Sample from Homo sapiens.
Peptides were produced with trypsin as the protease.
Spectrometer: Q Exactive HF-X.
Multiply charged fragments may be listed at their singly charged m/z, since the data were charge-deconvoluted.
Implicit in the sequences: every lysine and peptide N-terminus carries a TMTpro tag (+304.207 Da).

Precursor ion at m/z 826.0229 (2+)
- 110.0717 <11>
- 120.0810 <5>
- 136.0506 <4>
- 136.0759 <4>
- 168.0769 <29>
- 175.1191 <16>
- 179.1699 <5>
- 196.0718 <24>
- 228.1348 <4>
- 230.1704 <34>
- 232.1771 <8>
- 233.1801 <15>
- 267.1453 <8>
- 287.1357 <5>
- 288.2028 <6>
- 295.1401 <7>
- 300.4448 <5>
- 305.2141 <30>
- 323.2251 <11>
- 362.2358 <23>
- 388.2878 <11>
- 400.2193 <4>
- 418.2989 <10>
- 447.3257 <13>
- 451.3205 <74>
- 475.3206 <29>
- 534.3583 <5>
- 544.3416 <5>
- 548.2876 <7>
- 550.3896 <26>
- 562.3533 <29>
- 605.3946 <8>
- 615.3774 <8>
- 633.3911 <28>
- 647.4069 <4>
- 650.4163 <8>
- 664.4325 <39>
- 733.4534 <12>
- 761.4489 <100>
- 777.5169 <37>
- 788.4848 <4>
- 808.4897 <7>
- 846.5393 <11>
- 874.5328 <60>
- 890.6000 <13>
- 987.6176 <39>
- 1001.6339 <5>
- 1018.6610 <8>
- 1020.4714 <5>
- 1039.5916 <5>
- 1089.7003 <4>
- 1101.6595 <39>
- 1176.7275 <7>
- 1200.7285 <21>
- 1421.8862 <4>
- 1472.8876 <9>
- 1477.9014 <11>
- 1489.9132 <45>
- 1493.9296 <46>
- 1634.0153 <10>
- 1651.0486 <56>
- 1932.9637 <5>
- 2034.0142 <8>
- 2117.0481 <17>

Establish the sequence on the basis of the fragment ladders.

Neutral mass 1650.031 Da (precursor m/z 826.0229, 2+).

Take water plus a proton (19.018) as the start and read the y series from the C-terminus:
y1 451.3205: +432.3027 = K(+304.21)
y2 550.3896: +99.0691 = V
y3 664.4325: +114.0429 = N
y4 777.5169: +113.0844 = L/I
y5 890.6000: +113.0831 = L/I
y6 1018.6610: +128.0610 = Q
y7 1089.7003: +71.0393 = A
y8 1176.7275: +87.0272 = S
Mass difference, last y ion to MH+: 474.31 = a gap that fits A + V, or G + L/I, after taking off the terminal +304.21 (order open)

b series | from N-terminus | start H+ (1.007):
b1 362.2358: +361.2285 = G with the terminal +304.21
b2 475.3206: +113.0848 = L/I
b3 562.3533: +87.0327 = S
b4 633.3911: +71.0378 = A
b5 761.4489: +128.0578 = Q
b6 874.5328: +113.0839 = L/I
b7 987.6176: +113.0848 = L/I
b8 1101.6595: +114.0419 = N
b9 1200.7285: +99.0690 = V
From the last b ion up to MH+ less water: 432.30 = K(+304.21)

Matched to GLSAQILNVK, 1650.033 Da calc. The steps do not tell L from I, so the letters chosen there are not shown by the ladders.

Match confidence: 99%
Explained peaks: 451.3205 (y1+), 550.3896 (y2+), 664.4325 (y3+), 777.5169 (y4+), 890.6000 (y5+), 1018.6610 (y6+), 1089.7003 (y7+), 1176.7275 (y8+), 362.2358 (b1+), 475.3206 (b2+), 562.3533 (b3+), 633.3911 (b4+), 761.4489 (b5+), 874.5328 (b6+), 987.6176 (b7+), 1101.6595 (b8+), 1200.7285 (b9+), 647.4069 (y3-NH3+), 1001.6339 (y6-NH3+), 544.3416 (b3-H2O+), 615.3774 (b4-H2O+), 447.3257 (a2+), 534.3583 (a3+), 605.3946 (a4+), 733.4534 (a5+), 846.5393 (a6+), 1651.0486 (precursor+), 228.1348 (int LN), 287.1357 (int SAQ), 400.2193 (int LSAQ), 305.2141 (intact tag)